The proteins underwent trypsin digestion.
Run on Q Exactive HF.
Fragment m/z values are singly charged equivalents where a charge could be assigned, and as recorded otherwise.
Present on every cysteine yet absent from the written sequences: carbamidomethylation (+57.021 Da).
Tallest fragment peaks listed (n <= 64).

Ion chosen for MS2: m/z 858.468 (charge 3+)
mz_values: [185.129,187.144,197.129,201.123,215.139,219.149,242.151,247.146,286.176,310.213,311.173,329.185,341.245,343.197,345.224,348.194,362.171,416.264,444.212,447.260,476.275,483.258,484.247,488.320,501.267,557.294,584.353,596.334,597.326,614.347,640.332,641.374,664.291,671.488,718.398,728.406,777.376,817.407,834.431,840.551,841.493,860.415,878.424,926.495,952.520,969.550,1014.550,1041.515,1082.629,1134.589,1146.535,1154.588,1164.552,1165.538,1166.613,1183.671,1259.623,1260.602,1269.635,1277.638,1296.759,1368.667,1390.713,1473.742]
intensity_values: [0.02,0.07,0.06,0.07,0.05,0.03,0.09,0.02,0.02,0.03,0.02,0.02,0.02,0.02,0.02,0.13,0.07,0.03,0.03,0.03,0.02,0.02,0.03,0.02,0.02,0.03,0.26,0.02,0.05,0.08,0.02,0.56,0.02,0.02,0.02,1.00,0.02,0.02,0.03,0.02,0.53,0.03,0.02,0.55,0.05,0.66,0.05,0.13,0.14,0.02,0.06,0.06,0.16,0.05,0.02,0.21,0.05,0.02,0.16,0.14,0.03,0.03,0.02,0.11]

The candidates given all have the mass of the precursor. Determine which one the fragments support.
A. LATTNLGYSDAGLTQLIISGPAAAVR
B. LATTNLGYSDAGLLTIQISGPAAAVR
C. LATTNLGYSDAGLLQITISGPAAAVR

Final answer: B, LATTNLGYSDAGLLTIQISGPAAAVR. Compare the matched b and y ions: 14 for A, 18 for B and 16 for C.

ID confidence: confident
Assigned peaks: y8 at 728.406 | y10 at 969.550 | y7 at 641.374 | y9 at 841.493 | y6 at 584.353 | y12 at 1183.671 | b12 at 1164.552 | b13 at 1277.638 | y11 at 1082.629 | b15-H2O at 1473.742 | IQ internal at 242.151 | b6 at 614.347 | LT-CO internal at 187.144 | IS internal at 201.123 | LT-H2O internal at 197.129 | b12-H2O at 1146.535 | b13-H2O at 1259.623 | y10-NH3 at 952.520 | LT internal at 215.139 | b6-NH3 at 597.326 | b8 at 834.431 | y4 at 416.264 | b5-NH3 at 484.247 | y13 at 1296.759 | b2 at 185.129 | b5-H2O at 483.258 | y3 at 345.224 | b13-NH3 at 1260.602 | b14 at 1390.713 | b8-NH3 at 817.407 | TIQ internal at 343.197 | y10-H2O++ at 476.275 | TNL internal at 329.185 | b5 at 501.267 | PAAA internal at 311.173 | b6-H2O at 596.334 | b3 at 286.176